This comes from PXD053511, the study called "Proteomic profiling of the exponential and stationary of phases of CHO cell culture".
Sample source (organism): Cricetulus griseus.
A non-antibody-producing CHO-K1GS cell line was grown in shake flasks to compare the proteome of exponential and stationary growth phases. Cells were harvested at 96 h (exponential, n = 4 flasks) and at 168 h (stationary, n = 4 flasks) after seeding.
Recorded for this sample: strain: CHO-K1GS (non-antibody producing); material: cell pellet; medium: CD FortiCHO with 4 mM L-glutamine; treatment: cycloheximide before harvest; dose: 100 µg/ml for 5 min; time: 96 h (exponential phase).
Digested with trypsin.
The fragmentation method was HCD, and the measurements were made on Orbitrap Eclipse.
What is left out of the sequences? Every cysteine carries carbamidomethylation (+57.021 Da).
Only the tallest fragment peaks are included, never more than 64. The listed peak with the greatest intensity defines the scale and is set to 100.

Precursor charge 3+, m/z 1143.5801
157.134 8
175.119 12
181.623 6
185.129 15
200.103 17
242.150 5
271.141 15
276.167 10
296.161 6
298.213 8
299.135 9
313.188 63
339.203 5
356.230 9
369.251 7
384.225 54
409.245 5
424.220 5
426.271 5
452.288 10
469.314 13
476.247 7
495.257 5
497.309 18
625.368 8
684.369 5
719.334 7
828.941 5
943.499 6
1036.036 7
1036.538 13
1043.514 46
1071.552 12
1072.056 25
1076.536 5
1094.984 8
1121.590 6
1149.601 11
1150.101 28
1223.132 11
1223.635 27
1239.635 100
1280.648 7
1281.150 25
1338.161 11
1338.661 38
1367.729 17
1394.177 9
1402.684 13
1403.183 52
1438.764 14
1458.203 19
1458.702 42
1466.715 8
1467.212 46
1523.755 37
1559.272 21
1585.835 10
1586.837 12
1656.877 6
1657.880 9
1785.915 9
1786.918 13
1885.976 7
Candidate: LAQALQEDDFGVAWVEAFAKPVPQVNEAETR, 99%
Monoisotopic mass: 3427.7048 Da; Intensity explained: 71%; Cleavages seen: 22 of 30; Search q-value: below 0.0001; Order taken from the database: L1-A2, G11-V12, W14-V15, P21-V22, P23-V25, N26-E27, A28-E29
Fragment assignments: 1239.635 -> y11; 313.188 -> b3; 384.225 -> b4; 1043.514 -> y9; 1458.702 -> y26-NH3++ 13C; 1150.101 -> y21++ 13C; 1223.635 -> y22++ 13C; 1072.056 -> y19++ 13C; 1458.203 -> y26-NH3++; 497.309 -> b5; 200.103 -> AQ internal; 1367.729 -> y12; 185.129 -> b2; 271.141 -> AQA internal; 1438.764 -> y13; 1402.684 -> y25++; 1036.538 -> y18++ 13C; 469.314 -> a5; 1786.918 -> y16 13C; 1071.552 -> y19++; 1586.837 -> y14 13C; 175.119 -> y1; 1223.132 -> y22++; 1149.601 -> y21++; 1338.161 -> y24++; 1585.835 -> y14; 276.167 -> y2; 356.230 -> a4; 1394.177 -> y25-NH3++; 1657.880 -> y15 13C; 1785.915 -> y16; 1466.715 -> y26++; 625.368 -> b6; 157.134 -> a2; 1036.036 -> y18++; 1280.648 -> y23++; 476.247 -> y4; 719.334 -> y6; 1656.877 -> y15; 296.161 -> b3-NH3; 684.369 -> y12++; 242.150 -> LQ internal; 828.941 -> y15++